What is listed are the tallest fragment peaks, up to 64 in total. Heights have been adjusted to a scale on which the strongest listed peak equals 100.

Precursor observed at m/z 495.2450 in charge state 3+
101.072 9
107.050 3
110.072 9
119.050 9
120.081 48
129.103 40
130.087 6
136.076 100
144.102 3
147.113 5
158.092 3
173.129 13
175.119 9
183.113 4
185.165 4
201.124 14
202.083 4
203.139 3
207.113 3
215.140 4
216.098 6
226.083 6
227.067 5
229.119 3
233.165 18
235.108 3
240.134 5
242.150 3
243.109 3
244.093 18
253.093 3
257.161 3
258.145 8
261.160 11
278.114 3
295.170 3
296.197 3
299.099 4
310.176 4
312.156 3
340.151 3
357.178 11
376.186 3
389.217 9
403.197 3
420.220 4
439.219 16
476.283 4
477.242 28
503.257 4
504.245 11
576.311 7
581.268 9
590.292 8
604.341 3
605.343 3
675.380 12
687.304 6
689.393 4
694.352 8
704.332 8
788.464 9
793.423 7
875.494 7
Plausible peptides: {"FLQDIYNSNNQK": 0.99}
Elemental formula: C65H98N18O22
Calculated monoisotopic mass: 1482.7103 Da
Matched intensity: 58%
Cleavages seen: 7 of 11
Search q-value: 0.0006
Organism: Equus caballus
Neutral mass: 1482.713 Da
Fragment assignments: 147.113 [y1 +K] | 503.257 [y4 +NNQ] | 590.292 [y5 +S] | 704.332 [y6 +N] | 261.160 [b2 +FL] | 389.217 [b3 +Q] | 504.245 [b4 +D] | 129.103 [y1-H2O] | 130.087 [y1-NH3] | 257.161 [y2-H2O] | 258.145 [y2-NH3] | 687.304 [y6-NH3] | 233.165 [a2] | 202.083 [NS internal] | 216.098 [QD-CO internal] | 229.119 [DI internal] | 242.150 [LQ internal] | 243.109 [NQ internal] | 244.093 [QD internal] | 278.114 [YN internal] | 357.178 [LQD internal] | 101.072 [imm Q] | 120.081 [imm F] | 136.076 [imm Y]
Apparently also in the isolation window: ISLAQSLTR [z=2] - 175.119 [y1] | 201.124 [b2] | 476.283 [y4] | 604.341 [y5] | 675.380 [y6] | 788.464 [y7] | 875.494 [y8]

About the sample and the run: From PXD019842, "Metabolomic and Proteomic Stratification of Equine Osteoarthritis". Taxon: Equus caballus. The protein sample was treated with trypsin for digestion. Run on Q Exactive.